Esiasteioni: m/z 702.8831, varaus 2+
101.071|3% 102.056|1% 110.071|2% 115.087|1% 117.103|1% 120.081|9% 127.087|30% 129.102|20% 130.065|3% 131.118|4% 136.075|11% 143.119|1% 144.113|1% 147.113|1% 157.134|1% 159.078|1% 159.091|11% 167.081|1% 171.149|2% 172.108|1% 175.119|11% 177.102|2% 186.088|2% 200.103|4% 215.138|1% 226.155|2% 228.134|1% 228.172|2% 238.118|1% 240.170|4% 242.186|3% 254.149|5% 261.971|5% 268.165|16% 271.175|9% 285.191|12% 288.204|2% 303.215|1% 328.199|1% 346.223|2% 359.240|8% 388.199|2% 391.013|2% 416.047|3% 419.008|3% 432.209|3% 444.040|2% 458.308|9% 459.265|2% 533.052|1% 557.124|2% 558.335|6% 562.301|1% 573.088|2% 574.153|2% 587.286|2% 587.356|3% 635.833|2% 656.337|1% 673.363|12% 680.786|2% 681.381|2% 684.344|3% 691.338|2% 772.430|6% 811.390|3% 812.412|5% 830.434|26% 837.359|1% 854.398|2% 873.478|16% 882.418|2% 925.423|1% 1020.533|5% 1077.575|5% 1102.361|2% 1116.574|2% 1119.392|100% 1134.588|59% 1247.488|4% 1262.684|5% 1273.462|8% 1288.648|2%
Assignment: VK[+43.0058]GGFTVDVNGIR [65%]; else [+43.0058]-VKGGFTVDVNGIR [25%]
The fragments leave the site open.
From protein: Small ribosomal subunit protein bS1 (rpsA, Q9HZ71)
Residues: 116-128
Measured neutral mass: 1403.752 Da
Peak assignments for the first candidate: y1 +R (175.119); y2 +I (288.204); y4 +NG (459.265); y5 +V (558.335); y6 +D (673.363); y7 +V (772.430); y8 +T (873.478); y9 +F (1020.533); y10 +G (1077.575); y11 +G (1134.588); b2 +VK[+43.0058] (271.175); b3 +G (328.199); y6-17 (656.337); y11-18 (1116.574); y12-17 (1288.648); b2-17 (254.149); immonium F (120.081)

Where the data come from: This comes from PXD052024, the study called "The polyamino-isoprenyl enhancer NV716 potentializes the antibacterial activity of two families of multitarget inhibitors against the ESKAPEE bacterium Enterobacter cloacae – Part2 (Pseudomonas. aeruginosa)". The sample comes from Pseudomonas aeruginosa BWHPSA046. Experimental condition: strain: PAO1; material: total cell lysate; extract: streptavidin enrichment of desthiobiotin-clicked proteins. Proteins were cut into peptides with trypsin. Acquisition instrument: Q Exactive Plus. Where isotope peaks gave a fragment's charge, it was converted to its singly charged m/z.